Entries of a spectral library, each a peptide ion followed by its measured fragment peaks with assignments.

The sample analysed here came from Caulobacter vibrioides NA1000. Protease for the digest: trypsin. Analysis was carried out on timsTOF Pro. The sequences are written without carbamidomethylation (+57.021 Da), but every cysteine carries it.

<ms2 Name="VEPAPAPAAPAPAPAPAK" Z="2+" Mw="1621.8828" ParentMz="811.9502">
<m_z>229.118 240.131 266.152 298.138 309.195 311.178 315.201 326.170 337.188 351.199 369.214 397.206 408.225 408.241 410.746 420.227 434.240 445.763 448.216 449.226 466.266 480.262 483.291 494.264 505.271 505.286 548.308 549.290 554.333 558.346 565.301 567.306 576.315 649.368 649.871 651.384 654.388 673.373 688.886 704.405 722.415 733.377 744.403 754.912 759.361 793.924 803.955 804.428 819.473 884.501 890.510 912.495 961.536 989.471 1058.601 1080.593 1129.637 1130.614 1226.692 1297.725 1394.782 1523.829 1622.898</m_z>
<relInt>6.5 2.8 2.2 1.6 1.7 2.1 6.7 8.5 28.2 2.7 2.0 16.1 11.4 1.3 2.0 2.5 2.8 1.2 2.0 1.2 1.1 1.1 9.4 2.5 2.5 2.8 2.1 2.2 1.0 1.2 6.7 1.5 11.1 3.2 4.6 10.7 1.3 1.3 1.2 1.1 1.1 1.7 11.1 1.1 1.1 1.0 1.2 4.8 31.9 1.4 16.0 2.3 3.9 1.3 74.5 2.0 6.5 1.2 84.6 1.5 100.0 3.5 12.4</relInt>
<ann>"b2+" "" "internal-PAP" "internal-EPA" "" "" "y3+" "b3+" "internal-PAPA" "" "y4-NH3+" "b4+" "internal-PAPAA" "" "" "" "internal-PAPAP" "y10++" "" "" "y5-NH3+" "" "y5+" "b5+" "" "" "" "" "y6+" "" "b6+" "" "" "y15++" "y15++ 13C" "y7+" "" "" "" "" "y8+" "b8+" "" "" "" "" "" "b9+" "y9+" "" "y10+" "" "y11+" "" "y12+" "" "y13+" "" "y14+" "y15+" "y16+" "y17+" "parent+"</ann>
</ms2>
Confidence: 0.99